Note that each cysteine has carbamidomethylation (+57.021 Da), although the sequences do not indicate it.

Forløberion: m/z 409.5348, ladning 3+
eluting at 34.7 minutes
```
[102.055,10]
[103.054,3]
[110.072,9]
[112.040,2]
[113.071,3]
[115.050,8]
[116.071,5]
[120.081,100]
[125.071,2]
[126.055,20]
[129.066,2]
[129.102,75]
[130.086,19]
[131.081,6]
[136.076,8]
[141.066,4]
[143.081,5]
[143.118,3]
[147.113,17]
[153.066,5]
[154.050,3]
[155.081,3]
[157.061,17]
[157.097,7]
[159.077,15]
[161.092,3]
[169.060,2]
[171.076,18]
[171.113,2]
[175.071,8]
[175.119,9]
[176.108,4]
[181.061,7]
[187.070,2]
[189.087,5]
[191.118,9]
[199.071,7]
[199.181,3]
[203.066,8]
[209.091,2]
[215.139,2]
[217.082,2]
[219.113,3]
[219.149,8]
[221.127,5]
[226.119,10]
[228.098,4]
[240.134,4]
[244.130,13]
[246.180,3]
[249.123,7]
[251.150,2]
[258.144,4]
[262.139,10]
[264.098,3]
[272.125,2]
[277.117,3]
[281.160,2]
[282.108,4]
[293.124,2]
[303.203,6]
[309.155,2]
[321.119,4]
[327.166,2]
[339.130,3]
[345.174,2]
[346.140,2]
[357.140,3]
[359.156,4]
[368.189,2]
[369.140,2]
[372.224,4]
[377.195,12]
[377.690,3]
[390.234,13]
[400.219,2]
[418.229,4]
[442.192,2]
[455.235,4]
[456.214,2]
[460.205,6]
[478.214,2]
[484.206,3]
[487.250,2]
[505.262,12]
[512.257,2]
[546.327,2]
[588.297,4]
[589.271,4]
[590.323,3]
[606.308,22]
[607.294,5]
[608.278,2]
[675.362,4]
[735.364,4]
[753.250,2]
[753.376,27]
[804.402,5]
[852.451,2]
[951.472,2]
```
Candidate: ESTGVFTDKDK, 99%
PTMs: none
Molecular formula: C52H83N13O21
Precursor mass error: -0.1 ppm
Explained intensity: 60%
Cleavages seen: 9 of 10
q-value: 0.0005
Matched peaks: 102.055 -> a1; 120.081 -> immonium F; 129.102 -> y1-H2O; 130.086 -> y1-NH3; 131.081 -> internal-TG-CO; 141.066 -> internal-TG-H2O; 147.113 -> y1; 157.097 -> internal-GV; 159.077 -> internal-TG; 189.087 -> a2; 199.071 -> b2-H2O; 217.082 -> b2; 221.127 -> internal-FT-CO; 240.134 -> internal-TGV-H2O; 244.130 -> y2-H2O; 249.123 -> internal-FT; 258.144 -> internal-TGV; 262.139 -> y2; 327.166 -> internal-TDK-H2O; 345.174 -> internal-TDK; 357.140 -> b4-H2O; 359.156 -> internal-DKD; 368.189 -> y6-H2O++; 372.224 -> y3-H2O; 377.195 -> y6++; 390.234 -> y3; 455.235 -> y8++; 456.214 -> b5-H2O; 460.205 -> internal-TDKD; 487.250 -> y4-H2O; 505.262 -> y4; 588.297 -> y5-H2O; 606.308 -> y5; 735.364 -> y6-H2O; 753.376 -> y6; 852.451 -> y7

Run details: Source species: Arabidopsis thaliana. The digestion used trypsin. The spectra come from Q Exactive Plus, and fragmentation was by HCD.